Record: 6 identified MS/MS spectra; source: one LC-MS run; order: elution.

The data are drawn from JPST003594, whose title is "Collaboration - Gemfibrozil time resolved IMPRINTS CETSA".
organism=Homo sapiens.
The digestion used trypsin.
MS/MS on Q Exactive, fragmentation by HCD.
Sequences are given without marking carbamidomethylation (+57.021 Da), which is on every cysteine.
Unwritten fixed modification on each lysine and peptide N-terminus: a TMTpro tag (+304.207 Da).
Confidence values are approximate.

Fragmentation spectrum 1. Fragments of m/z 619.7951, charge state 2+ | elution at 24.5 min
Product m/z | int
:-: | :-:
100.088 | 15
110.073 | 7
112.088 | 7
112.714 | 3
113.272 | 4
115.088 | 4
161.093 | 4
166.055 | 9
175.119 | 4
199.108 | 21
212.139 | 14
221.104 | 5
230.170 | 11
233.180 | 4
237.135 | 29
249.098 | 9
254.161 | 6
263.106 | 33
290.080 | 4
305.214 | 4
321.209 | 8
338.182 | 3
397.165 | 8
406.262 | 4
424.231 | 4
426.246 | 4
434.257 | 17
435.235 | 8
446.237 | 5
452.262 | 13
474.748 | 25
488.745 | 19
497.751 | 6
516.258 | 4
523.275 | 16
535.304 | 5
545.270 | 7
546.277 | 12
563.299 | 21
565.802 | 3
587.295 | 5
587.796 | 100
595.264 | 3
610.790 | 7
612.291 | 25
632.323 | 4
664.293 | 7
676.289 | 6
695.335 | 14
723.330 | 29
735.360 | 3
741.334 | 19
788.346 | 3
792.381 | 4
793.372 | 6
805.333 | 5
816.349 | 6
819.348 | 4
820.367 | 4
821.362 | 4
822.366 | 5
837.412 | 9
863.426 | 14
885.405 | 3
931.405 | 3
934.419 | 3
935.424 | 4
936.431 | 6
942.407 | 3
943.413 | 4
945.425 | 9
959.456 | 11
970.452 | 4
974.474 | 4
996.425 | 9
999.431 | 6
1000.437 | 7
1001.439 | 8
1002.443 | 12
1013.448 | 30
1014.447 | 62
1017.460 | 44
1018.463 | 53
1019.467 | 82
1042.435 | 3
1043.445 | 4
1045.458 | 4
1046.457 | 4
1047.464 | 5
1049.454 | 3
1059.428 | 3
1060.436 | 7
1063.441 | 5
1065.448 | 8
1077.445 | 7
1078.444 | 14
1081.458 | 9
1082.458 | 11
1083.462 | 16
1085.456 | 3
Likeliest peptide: EECPRPM[Oxidation]
Assignment confidence: 95%
Modified residues: oxidation on M7
Formula: C44[13C]7H84N12[15N]2O17S2
Theoretical neutral mass: 1237.5756 Da
Share of listed intensity explained: 32%
Bond coverage: 5 of 6
Source protein: Microtubule-associated protein 1B (MAP1B, P46821)
Location: 1611-1617
Species: Homo sapiens
Neutral mass: 1237.576 Da
Assigned peaks: 112.088 is imm. R-NH3, 166.055 is y(1), 199.108 is y(2)-CH4SO, 263.106 is y(2), 305.214 is intact tag, 406.262 is a(1), 434.257 is b(1), 452.262 is y(4)-CH4SO, 488.745 is b(5)^2, 516.258 is y(4), 535.304 is a(2), 563.299 is b(2), 587.796 is precursor-CH4SO^2, 610.790 is precursor-H2O^2, 612.291 is y(5)-CH4SO, 676.289 is y(5), 695.335 is a(3), 723.330 is b(3), 741.334 is y(6)-CH4SO, 805.333 is y(6), 959.456 is b(5)-NH3

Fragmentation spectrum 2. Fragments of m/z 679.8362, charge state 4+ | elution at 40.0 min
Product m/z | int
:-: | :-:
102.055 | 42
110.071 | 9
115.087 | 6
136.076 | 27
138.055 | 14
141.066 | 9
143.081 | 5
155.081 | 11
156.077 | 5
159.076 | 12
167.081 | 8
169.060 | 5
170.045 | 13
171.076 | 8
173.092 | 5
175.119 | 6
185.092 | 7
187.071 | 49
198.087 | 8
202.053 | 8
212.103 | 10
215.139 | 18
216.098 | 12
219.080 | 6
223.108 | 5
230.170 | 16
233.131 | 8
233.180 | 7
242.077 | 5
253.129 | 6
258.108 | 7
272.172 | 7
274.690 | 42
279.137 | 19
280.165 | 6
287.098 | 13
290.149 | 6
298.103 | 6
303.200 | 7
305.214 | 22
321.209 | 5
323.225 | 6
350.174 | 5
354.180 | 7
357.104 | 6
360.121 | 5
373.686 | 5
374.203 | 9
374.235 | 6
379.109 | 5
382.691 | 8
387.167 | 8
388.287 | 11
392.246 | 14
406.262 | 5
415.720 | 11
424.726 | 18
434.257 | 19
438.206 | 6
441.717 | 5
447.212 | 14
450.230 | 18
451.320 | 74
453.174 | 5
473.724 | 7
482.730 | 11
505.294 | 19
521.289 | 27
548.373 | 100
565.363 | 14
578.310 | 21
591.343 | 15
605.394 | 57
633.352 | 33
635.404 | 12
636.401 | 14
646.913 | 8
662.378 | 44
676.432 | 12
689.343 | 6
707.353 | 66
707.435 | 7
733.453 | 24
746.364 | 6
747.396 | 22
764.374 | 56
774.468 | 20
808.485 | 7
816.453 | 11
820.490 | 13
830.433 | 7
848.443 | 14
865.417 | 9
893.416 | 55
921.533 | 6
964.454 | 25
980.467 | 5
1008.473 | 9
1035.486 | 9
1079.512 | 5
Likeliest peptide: SEGEGEAASADDGSLNTSGAGPK isolated at M+1
Assignment confidence: 99%
Modified residues: only the fixed ones
Formula: C98[13C]14H181N27[15N]4O46
Theoretical neutral mass: 2714.3128 Da
Share of listed intensity explained: 53%
Bond coverage: 15 of 22
Source protein: BRISC and BRCA1-A complex member 1 (BABAM1, Q9NWV8)
Location: 49-71
Species: Homo sapiens
Neutral mass: 2715.316 Da (M+1 peak)
Assigned peaks: 102.055 is imm. E, 115.087 is int AA-CO, 141.066 is int AS-H2O, 143.081 is int AA, 155.081 is int GP, 159.076 is int AS, 169.060 is int EG-H2O, 187.071 is int EG, 198.087 is int NT-H2O, 216.098 is int NT, 258.108 is int GEA, 274.690 is y(2)^2, 303.200 is y(3)^2, 305.214 is intact tag, 392.246 is b(1), 451.320 is y(1), 521.289 is b(2), 548.373 is y(2), 578.310 is b(3), 605.394 is y(3), 676.432 is y(4), 689.343 is b(4)-H2O, 707.353 is b(4), 733.453 is y(5), 746.364 is b(5)-H2O, 764.374 is b(5), 820.490 is y(6), 865.417 is a(6), 893.416 is b(6), 921.533 is y(7), 964.454 is b(7), 1035.486 is b(8)

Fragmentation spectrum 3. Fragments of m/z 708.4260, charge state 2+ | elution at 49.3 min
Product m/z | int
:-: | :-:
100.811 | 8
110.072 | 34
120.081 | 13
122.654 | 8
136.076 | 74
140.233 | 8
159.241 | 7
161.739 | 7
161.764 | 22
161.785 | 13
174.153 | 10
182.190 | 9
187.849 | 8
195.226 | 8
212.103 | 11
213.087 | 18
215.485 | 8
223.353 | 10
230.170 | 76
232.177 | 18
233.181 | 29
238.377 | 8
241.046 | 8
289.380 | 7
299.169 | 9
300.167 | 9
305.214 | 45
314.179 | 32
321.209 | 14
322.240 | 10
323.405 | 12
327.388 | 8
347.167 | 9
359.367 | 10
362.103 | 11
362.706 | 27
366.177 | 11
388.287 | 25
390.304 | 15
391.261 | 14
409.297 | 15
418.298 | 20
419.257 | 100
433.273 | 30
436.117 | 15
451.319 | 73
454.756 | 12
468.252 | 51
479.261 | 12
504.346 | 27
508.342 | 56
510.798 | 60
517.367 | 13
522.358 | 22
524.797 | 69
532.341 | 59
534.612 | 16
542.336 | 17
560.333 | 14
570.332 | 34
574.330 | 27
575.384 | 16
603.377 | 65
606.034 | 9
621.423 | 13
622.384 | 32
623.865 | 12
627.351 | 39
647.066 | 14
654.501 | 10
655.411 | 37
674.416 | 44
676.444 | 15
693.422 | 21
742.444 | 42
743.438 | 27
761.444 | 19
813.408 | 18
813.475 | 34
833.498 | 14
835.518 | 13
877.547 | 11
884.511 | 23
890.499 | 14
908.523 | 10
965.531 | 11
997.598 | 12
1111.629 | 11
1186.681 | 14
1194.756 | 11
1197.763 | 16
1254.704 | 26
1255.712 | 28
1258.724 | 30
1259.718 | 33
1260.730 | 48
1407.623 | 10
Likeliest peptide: NLAASFGK
Assignment confidence: 99%
Modified residues: only the fixed ones
Formula: C52[13C]14H108N12[15N]4O17
Theoretical neutral mass: 1414.8429 Da
Share of listed intensity explained: 33%
Bond coverage: 7 of 7
Source protein: Dihydrolipoyl dehydrogenase, mitochondrial (DLD, P09622)
Location: 498-505
Species: Homo sapiens
Neutral mass: 1414.837 Da
Assigned peaks: 120.081 is imm. F, 305.214 is intact tag, 391.261 is a(1), 419.257 is b(1), 451.319 is y(1), 504.346 is a(2), 508.342 is y(2), 532.341 is b(2), 575.384 is a(3), 603.377 is b(3), 655.411 is y(3), 674.416 is b(4), 742.444 is y(4), 743.438 is b(5)-H2O, 761.444 is b(5), 813.475 is y(5), 884.511 is y(6), 890.499 is b(6)-H2O, 908.523 is b(6), 965.531 is b(7), 997.598 is y(7)

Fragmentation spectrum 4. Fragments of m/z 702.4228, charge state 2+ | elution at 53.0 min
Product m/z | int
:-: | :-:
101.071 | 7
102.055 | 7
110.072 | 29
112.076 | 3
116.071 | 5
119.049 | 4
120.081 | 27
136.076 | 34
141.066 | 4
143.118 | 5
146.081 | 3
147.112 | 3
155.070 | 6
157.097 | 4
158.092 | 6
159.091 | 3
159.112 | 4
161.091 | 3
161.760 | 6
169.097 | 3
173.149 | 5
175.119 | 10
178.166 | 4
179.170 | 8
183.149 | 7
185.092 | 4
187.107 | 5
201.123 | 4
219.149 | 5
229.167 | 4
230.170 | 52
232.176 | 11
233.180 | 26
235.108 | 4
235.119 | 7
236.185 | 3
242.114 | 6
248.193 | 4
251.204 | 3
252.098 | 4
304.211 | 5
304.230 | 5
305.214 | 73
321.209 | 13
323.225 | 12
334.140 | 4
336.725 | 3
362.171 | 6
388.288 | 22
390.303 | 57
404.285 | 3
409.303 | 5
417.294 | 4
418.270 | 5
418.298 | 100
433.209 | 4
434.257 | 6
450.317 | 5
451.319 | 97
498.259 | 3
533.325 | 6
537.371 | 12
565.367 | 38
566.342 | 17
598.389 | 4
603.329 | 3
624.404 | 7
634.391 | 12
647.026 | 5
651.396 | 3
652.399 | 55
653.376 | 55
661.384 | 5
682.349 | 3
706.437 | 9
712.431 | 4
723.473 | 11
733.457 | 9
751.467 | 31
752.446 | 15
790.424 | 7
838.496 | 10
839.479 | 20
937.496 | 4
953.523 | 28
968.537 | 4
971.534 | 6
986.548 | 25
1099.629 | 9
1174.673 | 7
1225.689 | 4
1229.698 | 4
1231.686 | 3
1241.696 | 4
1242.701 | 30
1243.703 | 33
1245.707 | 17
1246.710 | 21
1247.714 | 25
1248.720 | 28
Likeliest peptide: LFSVSDK
Assignment confidence: 99%
Modified residues: only the fixed ones
Formula: C52[13C]14H108N10[15N]4O18
Theoretical neutral mass: 1402.8317 Da
Share of listed intensity explained: 52%
Bond coverage: 6 of 6
Source protein: Bifunctional purine biosynthesis protein ATIC (ATIC, P31939)
Location: 8-14
Species: Homo sapiens
Neutral mass: 1402.831 Da
Assigned peaks: 120.081 is imm. F, 159.112 is int SV-CO, 169.097 is int SV-H2O, 187.107 is int SV, 235.108 is int FS, 305.214 is intact tag, 390.303 is a(1), 418.298 is b(1), 451.319 is y(1), 537.371 is a(2), 565.367 is b(2), 566.342 is y(2), 624.404 is a(3), 634.391 is b(3)-H2O, 652.399 is b(3), 653.376 is y(3), 723.473 is a(4), 733.457 is b(4)-H2O, 751.467 is b(4), 752.446 is y(4), 838.496 is b(5), 839.479 is y(5), 953.523 is b(6), 968.537 is y(6)-H2O, 986.548 is y(6)

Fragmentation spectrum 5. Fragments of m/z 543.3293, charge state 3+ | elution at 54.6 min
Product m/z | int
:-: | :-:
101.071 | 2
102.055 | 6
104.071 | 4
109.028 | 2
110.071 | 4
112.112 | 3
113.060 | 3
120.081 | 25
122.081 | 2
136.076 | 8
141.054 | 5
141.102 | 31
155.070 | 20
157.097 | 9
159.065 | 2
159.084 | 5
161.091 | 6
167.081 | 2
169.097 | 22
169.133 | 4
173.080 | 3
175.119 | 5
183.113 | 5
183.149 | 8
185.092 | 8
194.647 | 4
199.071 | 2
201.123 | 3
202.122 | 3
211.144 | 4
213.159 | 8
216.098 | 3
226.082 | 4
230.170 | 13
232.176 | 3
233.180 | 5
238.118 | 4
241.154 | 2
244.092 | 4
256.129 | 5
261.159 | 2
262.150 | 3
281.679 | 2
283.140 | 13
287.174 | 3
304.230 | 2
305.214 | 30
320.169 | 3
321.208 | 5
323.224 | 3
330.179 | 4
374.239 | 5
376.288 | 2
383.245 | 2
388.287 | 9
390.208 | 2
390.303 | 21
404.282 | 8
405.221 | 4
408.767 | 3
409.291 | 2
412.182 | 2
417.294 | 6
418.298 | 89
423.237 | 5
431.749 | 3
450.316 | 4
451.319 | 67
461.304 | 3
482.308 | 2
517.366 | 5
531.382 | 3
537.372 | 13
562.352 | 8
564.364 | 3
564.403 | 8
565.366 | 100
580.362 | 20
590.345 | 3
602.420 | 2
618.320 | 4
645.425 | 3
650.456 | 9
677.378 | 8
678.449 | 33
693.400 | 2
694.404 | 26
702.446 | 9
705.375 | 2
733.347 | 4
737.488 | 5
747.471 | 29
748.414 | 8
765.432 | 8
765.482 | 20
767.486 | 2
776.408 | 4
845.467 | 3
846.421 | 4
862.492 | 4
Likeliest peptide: LFISPANEK isolated at M+1
Assignment confidence: 99%
Modified residues: only the fixed ones
Formula: C63[13C]14H125N13[15N]4O20
Theoretical neutral mass: 1625.9638 Da
Share of listed intensity explained: 70%
Bond coverage: 7 of 8
Source protein: Coiled-coil domain-containing protein 174 (CCDC174, Q6PII3)
Location: 194-202
Species: Homo sapiens
Neutral mass: 1626.966 Da (M+1 peak)
Assigned peaks: 102.055 is imm. E, 120.081 is imm. F, 141.102 is int PA-CO, 157.097 is int SP-CO, 167.081 is int SP-H2O, 169.097 is int PA, 183.113 is int IS-H2O, 185.092 is int SP, 201.123 is int IS, 216.098 is int NE-CO, 226.082 is int NE-H2O, 238.118 is int SPA-H2O, 244.092 is int NE, 256.129 is int SPA, 261.159 is int FI, 281.679 is y(2)-H2O^2, 283.140 is int PAN, 305.214 is intact tag, 390.303 is a(1), 412.182 is int PANE, 418.298 is b(1), 423.237 is y(5)-NH3^2, 431.749 is y(5)^2, 451.319 is y(1), 537.372 is a(2), 562.352 is y(2)-H2O, 565.366 is b(2), 580.362 is y(2), 650.456 is a(3), 677.378 is y(3)-NH3, 678.449 is b(3), 694.404 is y(3), 737.488 is a(4), 747.471 is b(4)-H2O, 748.414 is y(4)-NH3, 765.482 is b(4), 845.467 is y(5)-NH3, 862.492 is y(5)

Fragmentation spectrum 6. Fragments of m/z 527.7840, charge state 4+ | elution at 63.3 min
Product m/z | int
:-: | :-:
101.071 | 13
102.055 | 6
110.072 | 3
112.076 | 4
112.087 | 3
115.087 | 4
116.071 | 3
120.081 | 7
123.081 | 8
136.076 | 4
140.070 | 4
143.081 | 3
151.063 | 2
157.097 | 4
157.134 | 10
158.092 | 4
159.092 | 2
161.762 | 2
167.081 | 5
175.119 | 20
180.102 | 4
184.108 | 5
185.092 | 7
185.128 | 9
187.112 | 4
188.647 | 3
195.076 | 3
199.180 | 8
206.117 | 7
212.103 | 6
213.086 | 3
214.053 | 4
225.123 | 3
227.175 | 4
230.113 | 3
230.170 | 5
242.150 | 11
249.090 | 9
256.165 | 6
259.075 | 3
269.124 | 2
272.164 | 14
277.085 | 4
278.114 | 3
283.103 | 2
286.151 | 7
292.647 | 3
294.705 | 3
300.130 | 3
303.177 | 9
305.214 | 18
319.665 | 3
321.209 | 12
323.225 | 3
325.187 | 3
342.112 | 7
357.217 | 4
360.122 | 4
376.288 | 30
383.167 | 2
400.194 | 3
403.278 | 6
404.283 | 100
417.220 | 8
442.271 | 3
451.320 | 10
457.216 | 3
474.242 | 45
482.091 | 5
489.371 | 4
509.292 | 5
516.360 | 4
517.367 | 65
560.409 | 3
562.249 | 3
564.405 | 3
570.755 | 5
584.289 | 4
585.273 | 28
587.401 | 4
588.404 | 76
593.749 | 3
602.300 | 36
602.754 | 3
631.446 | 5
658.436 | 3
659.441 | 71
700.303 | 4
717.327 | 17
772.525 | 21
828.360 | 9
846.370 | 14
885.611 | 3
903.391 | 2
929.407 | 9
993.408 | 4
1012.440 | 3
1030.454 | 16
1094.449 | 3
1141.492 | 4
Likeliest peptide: VIAALLQTM[Oxidation]EDQGNQR isolated at M+1
Assignment confidence: 99%
Modified residues: oxidation on M9
Formula: C82[13C]7H152N24[15N]2O30S
Theoretical neutral mass: 2106.1064 Da
Share of listed intensity explained: 76%
Bond coverage: 15 of 15
Source protein: Importin-5 (IPO5, O00410)
Location: 442-457
Species: Homo sapiens
Neutral mass: 2107.107 Da (M+1 peak)
Assigned peaks: 101.071 is imm. Q, 102.055 is imm. E, 112.087 is imm. R-NH3, 115.087 is int AA-CO, 143.081 is int AA, 157.134 is int IA-CO, 158.092 is y(1)-NH3, 175.119 is y(1), 185.128 is int IA, 199.180 is int LL-CO, 212.103 is int QT-H2O, 227.175 is int LL, 230.113 is int QT, 242.150 is int LQ, 249.090 is int TM[Oxidation], 256.165 is int IAA, 259.075 is int M[Oxidation]E-H2O, 277.085 is int M[Oxidation]E, 286.151 is y(2)-NH3, 300.130 is int QGN, 303.177 is y(2), 305.214 is intact tag, 376.288 is a(1), 400.194 is y(3)-NH3, 404.283 is b(1), 417.220 is y(3), 457.216 is y(4)-NH3, 474.242 is y(4), 489.371 is a(2), 517.367 is b(2), 560.409 is a(3), 585.273 is y(5)-NH3, 588.404 is b(3), 602.300 is y(5), 602.754 is y(10)-H2O^2, 631.446 is a(4), 659.441 is b(4), 700.303 is y(6)-NH3, 717.327 is y(6), 772.525 is b(5), 828.360 is y(7)-H2O, 846.370 is y(7), 885.611 is b(6), 929.407 is y(8)-CH4SO, 993.408 is y(8), 1030.454 is y(9)-CH4SO, 1094.449 is y(9)